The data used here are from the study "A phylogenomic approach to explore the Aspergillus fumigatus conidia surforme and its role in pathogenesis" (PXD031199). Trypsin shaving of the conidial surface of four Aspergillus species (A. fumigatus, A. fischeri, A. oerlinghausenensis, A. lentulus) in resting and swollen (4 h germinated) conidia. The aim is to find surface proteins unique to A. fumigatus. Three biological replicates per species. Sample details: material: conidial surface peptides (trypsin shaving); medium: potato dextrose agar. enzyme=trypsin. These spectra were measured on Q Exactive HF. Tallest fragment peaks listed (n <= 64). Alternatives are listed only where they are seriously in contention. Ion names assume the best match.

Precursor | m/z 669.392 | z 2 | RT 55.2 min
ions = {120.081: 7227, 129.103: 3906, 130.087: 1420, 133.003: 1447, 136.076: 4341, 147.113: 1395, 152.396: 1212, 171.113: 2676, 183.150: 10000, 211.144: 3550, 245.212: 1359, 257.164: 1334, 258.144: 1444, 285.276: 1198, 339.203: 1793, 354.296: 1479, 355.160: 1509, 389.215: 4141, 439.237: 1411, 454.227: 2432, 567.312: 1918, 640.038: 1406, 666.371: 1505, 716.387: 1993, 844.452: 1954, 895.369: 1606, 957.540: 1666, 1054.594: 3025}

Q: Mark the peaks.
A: 129.103 y1-H2O | 130.087 y1-NH3 | 147.113 y1 | 171.113 b2 | 258.144 y2-NH3 | 339.203 PIQ internal | 389.215 y3 | 454.227 PIQD internal | 567.312 PIQDL internal | 716.387 y6 | 844.452 y7 | 957.540 y8 | 1054.594 y9

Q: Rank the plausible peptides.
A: IGIPIQDLVNQK
Estimated confidence: confident
Other possibilities: none

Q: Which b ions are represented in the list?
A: b2.

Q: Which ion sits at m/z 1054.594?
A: Peak at m/z 1054.594, assigned y9: the last 9 residues (PIQDLVNQK), charge 1+.

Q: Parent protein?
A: Hydrophobin (AFUB_057130, B0Y4B1, Aspergillus fumigatus), residues 115 to 126.